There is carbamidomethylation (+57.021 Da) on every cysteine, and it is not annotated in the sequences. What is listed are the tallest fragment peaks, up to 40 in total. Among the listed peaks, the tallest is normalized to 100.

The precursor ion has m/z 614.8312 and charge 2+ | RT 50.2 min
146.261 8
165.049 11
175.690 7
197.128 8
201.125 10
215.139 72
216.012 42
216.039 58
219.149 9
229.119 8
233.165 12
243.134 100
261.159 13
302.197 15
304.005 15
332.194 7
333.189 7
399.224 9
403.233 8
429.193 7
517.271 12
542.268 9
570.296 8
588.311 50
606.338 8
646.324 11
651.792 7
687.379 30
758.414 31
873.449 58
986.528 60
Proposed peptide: LEIDAVANAANK
Confidence: very high
Not ruled out: nothing close
Mods: none | Precursor mass error: +1.6 ppm | Backbone bonds with an ion: 9 of 11 | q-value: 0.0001 | Protein: ADP-ribose glycohydrolase MACROD1 (macrod1, F6PBM1) | Species: Danio rerio
Ions assigned: 261.159: y2; 332.194: y3; 403.233: y4; 517.271: y5; 588.311: y6; 687.379: y7; 758.414: y8; 873.449: y9; 986.528: y10; 243.134: b2; 215.139: a2; 201.125: int(ID-CO); 229.119: int(ID); 399.224: int(IDAV)

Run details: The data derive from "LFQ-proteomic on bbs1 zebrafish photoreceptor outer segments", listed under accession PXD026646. The sample originates from Danio rerio. Outer segments isolated from dissected retinae, sucrose gradient enrichment, iST kit digestion (trypsin), iRT spike-in; nanoLC C18 (M-Class) on Q Exactive HF-X, DDA top20 HCD, label-free quantification. Cleavage enzyme: trypsin. Which fragmentation method? HCD.